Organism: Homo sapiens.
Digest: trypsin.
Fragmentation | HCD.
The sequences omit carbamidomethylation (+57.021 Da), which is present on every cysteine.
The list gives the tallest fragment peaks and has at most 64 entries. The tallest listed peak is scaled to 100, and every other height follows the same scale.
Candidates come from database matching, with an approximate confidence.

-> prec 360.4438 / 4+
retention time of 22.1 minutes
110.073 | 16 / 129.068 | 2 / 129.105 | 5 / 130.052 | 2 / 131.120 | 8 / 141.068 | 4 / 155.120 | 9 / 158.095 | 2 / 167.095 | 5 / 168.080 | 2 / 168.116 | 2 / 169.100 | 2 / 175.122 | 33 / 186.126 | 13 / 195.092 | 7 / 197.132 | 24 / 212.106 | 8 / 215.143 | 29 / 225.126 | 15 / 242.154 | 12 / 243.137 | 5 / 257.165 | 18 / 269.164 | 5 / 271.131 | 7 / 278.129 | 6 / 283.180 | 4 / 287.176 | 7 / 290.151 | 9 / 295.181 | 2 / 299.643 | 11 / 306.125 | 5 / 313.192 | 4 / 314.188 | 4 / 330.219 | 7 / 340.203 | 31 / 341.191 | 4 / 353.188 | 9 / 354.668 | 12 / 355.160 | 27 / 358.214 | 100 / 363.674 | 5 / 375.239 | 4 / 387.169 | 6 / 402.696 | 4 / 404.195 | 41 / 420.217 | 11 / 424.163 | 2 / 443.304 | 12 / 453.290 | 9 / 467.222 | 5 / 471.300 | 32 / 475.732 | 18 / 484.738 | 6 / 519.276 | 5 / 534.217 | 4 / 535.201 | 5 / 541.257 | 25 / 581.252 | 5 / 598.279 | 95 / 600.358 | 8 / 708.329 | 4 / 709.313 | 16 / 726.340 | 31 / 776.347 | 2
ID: KGTAIELQGHNDR
Match confidence: 99%
Mods: none; Formula: C59H99N21O21; Theoretical neutral mass: 1437.7324 Da; Intensity explained: 82%; Bond coverage: 11 of 12; Source protein: WD repeat and FYVE domain-containing protein 2 (WDFY2, Q96P53); Residues: 232-244; Protein's organism: Homo sapiens; Neutral mass: 1437.746 Da; Residues the ladder does not order: K1-G2
Assignments: immonium H 110.07; y1-NH3 158.10; int GH-CO 167.10; b2-H2O 168.12; b2-NH3 169.10; y1 175.12; b2 186.13; int GH 195.09; int IE-CO 215.14; int IE-H2O 225.13; int LQ 242.15; int IE 243.14; b3-H2O 269.16; y4^2 271.13; b3 287.18; y2 290.15; y5^2 299.64; a4 330.22; b4-H2O 340.20; b4-NH3 341.19; y6-H2O^2 354.67; y6-NH3^2 355.16; b4 358.21; y6^2 363.67; y3-NH3 387.17; y3 404.20; y7^2 420.22; int GHND 424.16; a5 443.30; b5-H2O 453.29; b5 471.30; y8-H2O^2 475.73; y8^2 484.74; y4 541.26; y5-NH3 581.25; y5 598.28; y6-H2O 708.33; y6-NH3 709.31; y6 726.34